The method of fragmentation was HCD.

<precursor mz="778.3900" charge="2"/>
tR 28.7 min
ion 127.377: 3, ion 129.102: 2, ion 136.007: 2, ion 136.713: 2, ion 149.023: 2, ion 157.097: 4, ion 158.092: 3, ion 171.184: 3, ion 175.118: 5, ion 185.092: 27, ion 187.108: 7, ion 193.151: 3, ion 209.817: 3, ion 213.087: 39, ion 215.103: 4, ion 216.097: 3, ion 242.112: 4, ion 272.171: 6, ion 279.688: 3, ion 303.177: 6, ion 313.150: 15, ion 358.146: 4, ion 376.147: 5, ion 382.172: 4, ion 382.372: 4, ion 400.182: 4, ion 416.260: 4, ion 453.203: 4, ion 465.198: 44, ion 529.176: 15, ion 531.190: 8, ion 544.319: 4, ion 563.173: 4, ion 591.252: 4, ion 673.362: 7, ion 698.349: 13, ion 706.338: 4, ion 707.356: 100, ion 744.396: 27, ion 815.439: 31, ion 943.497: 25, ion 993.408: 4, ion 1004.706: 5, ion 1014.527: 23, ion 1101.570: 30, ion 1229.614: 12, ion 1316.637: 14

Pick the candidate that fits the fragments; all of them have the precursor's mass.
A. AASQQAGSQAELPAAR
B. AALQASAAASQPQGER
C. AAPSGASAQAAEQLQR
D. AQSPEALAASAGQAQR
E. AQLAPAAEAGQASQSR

Answer: C (AAPSGASAQAAEQLQR). Matched b and y ion counts: 2 for A, 2 for B, 13 for C, 2 for D and 1 for E.

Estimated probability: 0.90
Annotated peaks: y1 +R (175.118), y2 +Q (303.177), y3 +L (416.260), y4 +Q (544.319), y5 +E (673.362), y6 +A (744.396), y7 +A (815.439), y8 +Q (943.497), y9 +A (1014.527), y10 +S (1101.570), y12 +GA (1229.614), y13 +S (1316.637), y14++ +P (707.356), y1-NH3 (158.092), y14-H2O++ (698.349), internal PS-CO (157.097), internal PS (185.092), internal SGA (216.097), internal PSG (242.112), internal APSG (313.150), internal QAAE (400.182)